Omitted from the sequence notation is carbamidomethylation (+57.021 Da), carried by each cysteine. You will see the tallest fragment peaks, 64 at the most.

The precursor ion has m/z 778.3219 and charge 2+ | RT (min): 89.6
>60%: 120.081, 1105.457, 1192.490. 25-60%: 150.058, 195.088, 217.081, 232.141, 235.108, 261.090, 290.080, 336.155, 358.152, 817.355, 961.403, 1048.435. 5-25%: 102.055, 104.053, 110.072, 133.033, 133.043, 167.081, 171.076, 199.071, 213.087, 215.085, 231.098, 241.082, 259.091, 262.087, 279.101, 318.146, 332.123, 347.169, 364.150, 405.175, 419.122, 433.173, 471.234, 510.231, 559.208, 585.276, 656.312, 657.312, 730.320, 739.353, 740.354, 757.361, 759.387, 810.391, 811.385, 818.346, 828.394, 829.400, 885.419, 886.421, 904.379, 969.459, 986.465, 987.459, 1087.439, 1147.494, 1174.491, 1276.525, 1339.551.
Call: TN[Deamidated]FSGSGSSGYYDGR
Chance of being right: 0.98
PTMs: deamidation on N2 | Calculated monoisotopic mass: 1554.6223 Da | Intensity explained: 52% | Bond coverage: 11 of 14 | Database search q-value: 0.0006 | Order taken from the database: T1-N2, G10-Y11, G14-R15
Peak labels: 120.08 -> imm. F; 199.07 -> b2-H2O+; 217.08 -> b2+; 232.14 -> y2+; 235.11 -> int. FS; 279.10 -> int. YD; 336.16 -> a3+; 347.17 -> y3+; 364.15 -> b3+; 433.17 -> b4-H2O+; 510.23 -> y4+; 730.32 -> y6+; 817.36 -> y7+; 904.38 -> y8+; 961.40 -> y9+; 1048.44 -> y10+; 1087.44 -> y11-H2O+; 1105.46 -> y11+; 1174.49 -> y12-H2O+; 1192.49 -> y12+; 1339.55 -> y13+

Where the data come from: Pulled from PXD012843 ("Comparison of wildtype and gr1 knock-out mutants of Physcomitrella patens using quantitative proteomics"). Sampled organism(s): Physcomitrium patens. Sample details: material: protonema; treatment: high light; time: 1 h; mixed genotypes: wild type background (plastid roGFP2 sensor line) and gr1 knockout. Protease for the digest: trypsin. Acquisition details: instrument Q Exactive, fragmentation HCD.